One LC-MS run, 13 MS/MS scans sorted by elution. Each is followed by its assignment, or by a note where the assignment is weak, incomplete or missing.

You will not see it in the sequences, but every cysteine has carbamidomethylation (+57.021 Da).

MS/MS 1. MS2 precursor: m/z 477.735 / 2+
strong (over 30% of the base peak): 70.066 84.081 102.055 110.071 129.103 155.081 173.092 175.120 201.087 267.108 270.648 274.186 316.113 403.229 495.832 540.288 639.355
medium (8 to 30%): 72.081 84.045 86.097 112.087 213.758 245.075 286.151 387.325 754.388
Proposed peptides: unidentified
Neutral mass: 953.455 Da

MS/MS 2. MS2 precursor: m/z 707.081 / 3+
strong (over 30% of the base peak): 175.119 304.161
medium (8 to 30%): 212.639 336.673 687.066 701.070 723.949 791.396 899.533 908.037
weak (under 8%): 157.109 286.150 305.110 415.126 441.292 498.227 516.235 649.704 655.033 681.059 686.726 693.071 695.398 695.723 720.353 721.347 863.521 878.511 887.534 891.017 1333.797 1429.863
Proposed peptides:
1. RGLRPIVAINKIDRPDER isolated at M+1, uncertain
Neutral mass: 2118.221 Da (M+1 peak)
Fragment annotation: 157.109 y1-H2O; 175.119 y1; 286.150 y2-H2O; 304.161 y2; 336.673 y5 2+; 498.227 y4-H2O; 516.235 y4; 701.070 precursor-NH3 3+; 723.949 b13 2+; 899.533 b16-NH3 2+; 908.037 b16 2+; 1429.863 b13-NH3

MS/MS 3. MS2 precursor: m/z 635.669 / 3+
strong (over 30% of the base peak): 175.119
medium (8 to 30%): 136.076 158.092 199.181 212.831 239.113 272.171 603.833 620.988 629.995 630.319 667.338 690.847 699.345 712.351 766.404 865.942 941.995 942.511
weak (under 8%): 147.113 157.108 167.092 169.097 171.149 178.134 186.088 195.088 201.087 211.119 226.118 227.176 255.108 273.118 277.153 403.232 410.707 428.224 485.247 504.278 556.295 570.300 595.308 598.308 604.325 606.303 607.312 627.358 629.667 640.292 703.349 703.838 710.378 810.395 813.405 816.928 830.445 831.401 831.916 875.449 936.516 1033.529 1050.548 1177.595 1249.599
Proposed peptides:
1. LLTHPDRNGIVYTLDR, carrying a sodium ion in place of a proton (+21.982 Da) at an undetermined site, probable
Neutral mass: 1903.985 Da
Fragment annotation: 136.076 Imm-Y; 157.108 y1-H2O; 158.092 y1-NH3; 175.119 y1; 199.181 a2; 211.119 TH-CO internal; 227.176 b2; 239.113 TH internal; 273.118 y2-NH3; 403.232 y3; 428.224 b7 2+; 485.247 b8 2+; 504.278 y4; 570.300 b10 2+; 603.833 y10 2+; 629.667 precursor-H2O 3+; 629.995 precursor-NH3 3+; 667.338 y5; 699.345 b6; 712.351 y12-NH3 2+; 766.404 y6; 831.401 y14-NH3 2+; 865.942 b15 2+; 936.516 y8; 1033.529 y9-NH3; 1050.548 y9

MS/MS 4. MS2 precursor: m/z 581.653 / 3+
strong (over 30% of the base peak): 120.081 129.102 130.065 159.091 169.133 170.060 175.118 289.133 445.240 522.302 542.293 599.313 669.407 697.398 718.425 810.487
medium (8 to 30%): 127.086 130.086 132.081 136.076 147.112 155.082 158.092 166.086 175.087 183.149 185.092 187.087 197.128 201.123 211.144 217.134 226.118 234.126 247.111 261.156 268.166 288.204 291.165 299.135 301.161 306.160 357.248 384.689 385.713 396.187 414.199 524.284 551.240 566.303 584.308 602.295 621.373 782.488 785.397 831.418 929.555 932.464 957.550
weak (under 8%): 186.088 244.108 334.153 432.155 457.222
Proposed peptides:
1. SGRVPSLIFWGPPGSGK isolated at M+1, secure
Molecular formula: C81H124N22O21
Calculated monoisotopic mass: 1740.9311 Da
Neutral mass: 1741.937 Da (M+1 peak)
Fragment annotation: 120.081 Imm-F; 127.086 GP-CO internal; 129.102 y1-H2O; 130.086 y1-NH3; 147.112 y1; 155.082 GP internal; 159.091 Imm-W; 166.086 y4-NH3 2+; 169.133 VP-CO internal; 185.092 PS internal; 197.128 VP internal; 201.123 SL internal; 244.108 WG internal; 291.165 y3; 299.135 PGSG internal; 301.161 b3; 306.160 FW-CO internal; 334.153 FW internal; 384.689 y8-NH3 2+; 396.187 PPGSG internal; 445.240 y5; 524.284 y6-H2O; 542.293 y6; 566.303 b6-H2O; 584.308 b6; 599.313 y7; 669.407 a7; 697.398 b7; 782.488 a8; 785.397 y8; 810.487 b8; 929.555 a9; 932.464 y9; 957.550 b9

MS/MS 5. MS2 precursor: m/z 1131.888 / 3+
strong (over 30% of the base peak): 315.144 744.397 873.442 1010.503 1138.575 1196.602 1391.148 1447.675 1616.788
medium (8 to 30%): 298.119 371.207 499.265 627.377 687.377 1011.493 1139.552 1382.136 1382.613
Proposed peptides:
1. ALWQIGADFDHGTGHGIGSYLSVHEGPQSISR isolated at M+1, probable
Molecular formula: C150H222N44O47
Calculated monoisotopic mass: 3391.6334 Da
Neutral mass: 3392.642 Da (M+1 peak)
Fragment annotation: 315.144 WQ internal; 371.207 b3; 499.265 b4; 687.377 y6; 744.397 y7; 873.442 y8; 1010.503 y9; 1138.575 y22 2+; 1196.602 y11; 1382.136 y27-H2O 2+; 1391.148 y27 2+; 1447.675 y28 2+; 1616.788 y15

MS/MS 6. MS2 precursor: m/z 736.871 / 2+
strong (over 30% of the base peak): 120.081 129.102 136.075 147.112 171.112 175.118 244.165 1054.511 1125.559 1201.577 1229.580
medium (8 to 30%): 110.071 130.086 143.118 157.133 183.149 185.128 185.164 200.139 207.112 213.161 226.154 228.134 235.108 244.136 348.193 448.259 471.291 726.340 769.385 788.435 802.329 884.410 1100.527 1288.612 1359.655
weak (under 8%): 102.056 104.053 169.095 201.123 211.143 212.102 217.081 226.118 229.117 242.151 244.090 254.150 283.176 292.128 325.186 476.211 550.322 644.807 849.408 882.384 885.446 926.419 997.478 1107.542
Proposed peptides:
1. LAYAGLDVFAGEPK plus a sodium ion in place of a proton (+21.982 Da), site not determined, probable
Neutral mass: 1471.727 Da
Fragment annotation: 102.056 Imm-E; 120.081 Imm-F; 129.102 y1-H2O; 130.086 y1-NH3; 136.075 Imm-Y; 143.118 GL-CO internal; 147.112 y1; 157.133 a2; 171.112 GL internal; 185.128 b2; 207.112 AY-CO internal; 226.154 y2-H2O; 235.108 AY internal; 242.151 AGL internal; 244.165 y2; 292.128 YAG internal; 348.193 b3; 644.807 y12 2+; 726.340 b7; 884.410 y8; 997.478 y9; 1054.511 y10; 1100.527 b11; 1107.542 y11-H2O; 1125.559 y11; 1201.577 a12; 1229.580 b12; 1288.612 y12; 1359.655 y13

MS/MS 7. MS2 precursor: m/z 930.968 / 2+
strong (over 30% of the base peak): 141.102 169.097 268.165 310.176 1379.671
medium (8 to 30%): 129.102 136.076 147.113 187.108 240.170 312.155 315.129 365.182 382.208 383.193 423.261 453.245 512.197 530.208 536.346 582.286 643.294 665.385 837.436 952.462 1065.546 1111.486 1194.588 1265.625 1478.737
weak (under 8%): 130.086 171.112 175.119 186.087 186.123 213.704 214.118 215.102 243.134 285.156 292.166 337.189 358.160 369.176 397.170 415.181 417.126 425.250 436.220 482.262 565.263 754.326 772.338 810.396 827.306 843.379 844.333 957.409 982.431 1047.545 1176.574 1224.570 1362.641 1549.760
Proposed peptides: none found
Neutral mass: 1859.921 Da

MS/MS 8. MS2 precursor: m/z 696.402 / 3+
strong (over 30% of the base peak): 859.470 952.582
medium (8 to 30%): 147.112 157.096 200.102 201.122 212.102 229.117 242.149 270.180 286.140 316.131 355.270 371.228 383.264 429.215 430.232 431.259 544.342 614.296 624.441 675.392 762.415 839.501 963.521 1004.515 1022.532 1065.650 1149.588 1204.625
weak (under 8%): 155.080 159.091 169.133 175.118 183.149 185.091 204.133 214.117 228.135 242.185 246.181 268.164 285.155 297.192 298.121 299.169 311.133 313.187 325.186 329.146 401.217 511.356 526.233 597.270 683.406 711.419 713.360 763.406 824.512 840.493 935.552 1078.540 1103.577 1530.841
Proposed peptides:
1. IKVIGVE[+14.0157]AQLYPSMLNAVK, uncertain
2. IK[+14.0157]VIGVEAQLYPSMLNAVK, outside chance
Localization is not certain.
Neutral mass: 2086.184 Da
Fragment annotation for the leading candidate: 147.112 y1; 157.096 GV internal; 185.091 PS internal; 200.102 AQ internal; 228.135 LN internal; 242.149 QL internal; 242.185 b2; 246.181 y2; 270.180 VIG internal; 285.155 NAV internal; 298.121 PSM-H2O internal; 299.169 LNA internal; 313.187 AQL internal; 316.131 PSM internal; 429.215 PSML internal; 430.232 y8 2+; 431.259 y4; 511.356 b5; 544.342 y5; 614.296 PSMLNA internal; 675.392 y6; 762.415 y7; 824.512 b8; 859.470 y8; 935.552 b9-NH3; 952.582 b9; 1004.515 y9-H2O; 1022.532 y9; 1065.650 b10

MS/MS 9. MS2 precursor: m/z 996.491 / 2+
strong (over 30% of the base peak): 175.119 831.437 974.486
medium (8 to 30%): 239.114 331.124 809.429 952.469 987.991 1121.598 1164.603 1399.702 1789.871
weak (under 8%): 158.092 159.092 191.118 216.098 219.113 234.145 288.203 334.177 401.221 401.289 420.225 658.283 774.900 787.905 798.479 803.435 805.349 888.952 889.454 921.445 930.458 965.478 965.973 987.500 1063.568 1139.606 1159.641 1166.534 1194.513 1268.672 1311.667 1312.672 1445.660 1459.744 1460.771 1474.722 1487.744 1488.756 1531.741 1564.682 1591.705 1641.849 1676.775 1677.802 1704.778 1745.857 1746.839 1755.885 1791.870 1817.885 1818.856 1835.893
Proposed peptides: none found
Neutral mass: 1990.967 Da

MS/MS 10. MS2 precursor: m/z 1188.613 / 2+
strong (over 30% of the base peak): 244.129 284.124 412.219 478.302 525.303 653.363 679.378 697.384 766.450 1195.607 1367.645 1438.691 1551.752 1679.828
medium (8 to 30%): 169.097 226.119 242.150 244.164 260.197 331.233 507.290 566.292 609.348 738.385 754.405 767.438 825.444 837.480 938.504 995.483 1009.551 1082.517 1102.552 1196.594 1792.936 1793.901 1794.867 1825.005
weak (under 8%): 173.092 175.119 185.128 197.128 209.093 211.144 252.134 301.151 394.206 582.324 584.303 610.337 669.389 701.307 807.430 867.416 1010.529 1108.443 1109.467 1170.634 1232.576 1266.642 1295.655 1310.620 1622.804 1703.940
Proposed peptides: no reliable match
Neutral mass: 2375.211 Da

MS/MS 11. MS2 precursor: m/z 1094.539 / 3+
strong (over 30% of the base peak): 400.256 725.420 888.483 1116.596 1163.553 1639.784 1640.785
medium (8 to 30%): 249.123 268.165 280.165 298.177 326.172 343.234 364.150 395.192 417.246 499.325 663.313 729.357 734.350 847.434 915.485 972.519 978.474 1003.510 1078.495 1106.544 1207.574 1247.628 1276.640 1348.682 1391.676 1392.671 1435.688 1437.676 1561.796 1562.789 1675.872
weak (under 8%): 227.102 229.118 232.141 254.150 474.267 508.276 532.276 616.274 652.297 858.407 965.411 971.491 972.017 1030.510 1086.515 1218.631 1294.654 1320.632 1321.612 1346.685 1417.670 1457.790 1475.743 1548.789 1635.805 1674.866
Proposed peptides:
1. YWKDGEWIEIDPLSISTMIDYPEVGPVK isolated at M+1, secure
Molecular formula: C153H226N32O46S
Calculated monoisotopic mass: 3279.6050 Da
Neutral mass: 3280.595 Da (M+1 peak)
Fragment annotation: 254.150 VGP internal; 280.165 PLS-H2O internal; 298.177 PLS internal; 326.172 IDP internal; 343.234 y3; 400.256 y4; 499.325 y5; 652.297 b10-NH3 2+; 725.420 y7; 858.407 b14-NH3 2+; 888.483 y8; 965.411 b7; 1003.510 y9; 1078.495 b8; 1116.596 y10; 1247.628 y11; 1320.632 b10; 1348.682 y12; 1391.676 b23 2+; 1417.670 b11-H2O; 1435.688 y13; 1548.789 y14; 1635.805 y15

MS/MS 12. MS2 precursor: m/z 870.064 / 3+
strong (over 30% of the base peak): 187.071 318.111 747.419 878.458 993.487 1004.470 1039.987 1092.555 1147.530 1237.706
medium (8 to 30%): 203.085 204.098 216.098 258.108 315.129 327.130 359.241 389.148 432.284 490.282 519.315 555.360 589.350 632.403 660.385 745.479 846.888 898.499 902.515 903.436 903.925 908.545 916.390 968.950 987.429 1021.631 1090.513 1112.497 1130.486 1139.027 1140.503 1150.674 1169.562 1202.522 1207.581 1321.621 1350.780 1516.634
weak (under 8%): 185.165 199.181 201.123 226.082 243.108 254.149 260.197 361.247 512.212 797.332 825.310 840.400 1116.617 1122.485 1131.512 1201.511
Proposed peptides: unassigned
Neutral mass: 2607.170 Da

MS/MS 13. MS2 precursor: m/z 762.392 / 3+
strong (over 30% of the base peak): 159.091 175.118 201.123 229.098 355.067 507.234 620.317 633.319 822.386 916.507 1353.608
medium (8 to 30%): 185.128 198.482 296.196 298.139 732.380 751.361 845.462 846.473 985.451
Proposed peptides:
1. VTIYLPMIPEAAYAMLACTR isolated at M+1, probable
Molecular formula: C103H166N24O28S3
Calculated monoisotopic mass: 2283.1466 Da
Neutral mass: 2284.154 Da (M+1 peak)
Fragment annotation: 175.118 y1; 185.128 LA internal; 201.123 b2; 229.098 PM internal; 296.196 b3-H2O; 298.139 PEA internal; 507.234 y4; 620.317 y5; 751.361 y6; 822.386 y7; 985.451 y8; 1353.608 y12

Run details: Sample species: Hyphomicrobium sp. MC8b. Experimental condition: strain: MC8b; material: cells; medium: mineral minimal medium; time: exponential phase; genome: PRJEB40967. Digestion protease: trypsin. The experiment used Q Exactive HF as its mass spectrometer.